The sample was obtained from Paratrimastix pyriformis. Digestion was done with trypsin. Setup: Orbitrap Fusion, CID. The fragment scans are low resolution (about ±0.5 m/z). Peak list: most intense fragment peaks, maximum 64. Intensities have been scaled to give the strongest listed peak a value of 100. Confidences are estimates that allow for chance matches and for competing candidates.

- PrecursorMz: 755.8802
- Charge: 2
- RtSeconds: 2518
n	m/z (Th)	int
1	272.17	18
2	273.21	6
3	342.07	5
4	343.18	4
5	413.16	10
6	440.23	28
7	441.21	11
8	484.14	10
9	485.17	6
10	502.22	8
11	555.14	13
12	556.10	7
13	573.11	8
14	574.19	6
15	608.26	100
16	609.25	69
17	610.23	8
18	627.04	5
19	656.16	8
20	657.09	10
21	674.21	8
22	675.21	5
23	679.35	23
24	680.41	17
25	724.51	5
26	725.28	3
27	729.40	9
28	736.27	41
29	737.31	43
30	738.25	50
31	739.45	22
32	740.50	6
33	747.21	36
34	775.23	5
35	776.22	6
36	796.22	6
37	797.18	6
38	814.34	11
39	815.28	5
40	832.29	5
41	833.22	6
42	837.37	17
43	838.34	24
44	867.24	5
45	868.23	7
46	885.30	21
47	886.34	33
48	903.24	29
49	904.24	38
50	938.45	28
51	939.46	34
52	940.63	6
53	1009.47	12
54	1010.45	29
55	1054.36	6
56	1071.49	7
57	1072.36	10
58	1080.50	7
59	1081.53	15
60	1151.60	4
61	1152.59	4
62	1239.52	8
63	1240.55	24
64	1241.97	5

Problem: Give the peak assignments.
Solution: {"608.26": "y(6)", "736.27": "y(8)", "903.24": "b(10)", "440.23": "y(4)", "938.45": "y(10)", "679.35": "y(7)", "885.30": "b(10)-18", "272.17": "y(2)", "837.37": "y(9)", "555.14": "b(6)-18", "1009.47": "y(11)", "814.34": "b(9)-18", "441.21": "y(4) isotope", "484.14": "b(5)-18", "413.16": "b(4)-18", "674.21": "b(7)", "1239.52": "b(14)", "502.22": "b(5)", "573.11": "b(6)", "656.16": "b(7)-18", "1080.50": "y(12)", "1071.49": "b(12)", "1054.36": "b(12)-17", "832.29": "b(9)", "675.21": "b(7) isotope", "775.23": "b(8)", "342.07": "b(3)-18", "343.18": "y(3)", "1151.60": "y(13)"}

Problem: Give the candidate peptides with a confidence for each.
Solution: EETAAATTGAPAPAPR
Reliability: 99%

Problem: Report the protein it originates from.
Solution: Hyaluronan/mRNA-binding protein domain-containing protein (PAPYR_10430, A0ABQ8U5Z8), residues 244 to 259.

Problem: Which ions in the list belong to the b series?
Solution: b5, b6, b7, b8, b9, b10, b12 and b14.